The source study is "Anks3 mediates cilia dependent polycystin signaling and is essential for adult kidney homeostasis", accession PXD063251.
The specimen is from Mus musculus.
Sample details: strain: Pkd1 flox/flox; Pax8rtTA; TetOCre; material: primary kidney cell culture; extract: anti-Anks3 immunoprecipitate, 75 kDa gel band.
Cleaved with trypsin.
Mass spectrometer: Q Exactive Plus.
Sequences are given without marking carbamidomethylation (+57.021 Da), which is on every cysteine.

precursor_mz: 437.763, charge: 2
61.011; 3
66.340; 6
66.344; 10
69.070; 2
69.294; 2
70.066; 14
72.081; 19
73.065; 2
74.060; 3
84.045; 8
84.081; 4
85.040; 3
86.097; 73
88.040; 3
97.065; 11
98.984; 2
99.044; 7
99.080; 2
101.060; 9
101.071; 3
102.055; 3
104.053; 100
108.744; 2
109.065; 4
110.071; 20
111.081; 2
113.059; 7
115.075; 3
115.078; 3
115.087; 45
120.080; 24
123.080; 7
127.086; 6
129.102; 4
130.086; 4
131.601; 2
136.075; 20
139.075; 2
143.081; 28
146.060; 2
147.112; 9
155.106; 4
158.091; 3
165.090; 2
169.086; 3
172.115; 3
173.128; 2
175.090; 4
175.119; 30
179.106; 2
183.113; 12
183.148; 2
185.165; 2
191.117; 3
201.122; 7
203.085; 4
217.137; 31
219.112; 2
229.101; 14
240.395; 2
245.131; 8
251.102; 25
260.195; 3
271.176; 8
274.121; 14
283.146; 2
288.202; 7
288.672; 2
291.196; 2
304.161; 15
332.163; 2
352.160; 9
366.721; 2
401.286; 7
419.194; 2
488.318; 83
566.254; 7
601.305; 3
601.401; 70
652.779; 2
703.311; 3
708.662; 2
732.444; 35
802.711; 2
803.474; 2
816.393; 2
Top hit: AAMLSLLR
Estimated probability: 0.99
Modifications: none
Calculated monoisotopic mass: 873.5106 Da
Backbone bonds with an ion: 7 of 7
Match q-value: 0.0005
From protein: Inhibitor of nuclear factor kappa-B kinase subunit alpha (Chuk, Q60680)
Protein positions: 450-457
Protein's organism: Mus musculus
Order taken from the database: none
Fragment ions:
ion	m/z
imm(L/I)	86.097
imm(M)	104.053
a2	115.087
b2	143.081
y1-NH3	158.091
int LS-CO	173.128
int AM-CO	175.090
y1	175.119
int LS-H2O	183.113
int LS	201.122
int AM	203.085
int ML-CO	217.137
int ML	245.131
y2-NH3	271.176
b3	274.121
y2	288.202
int MLS	332.163
y6 2+	366.721
y3	401.286
y4	488.318
y5	601.401
y6	732.444
y7	803.474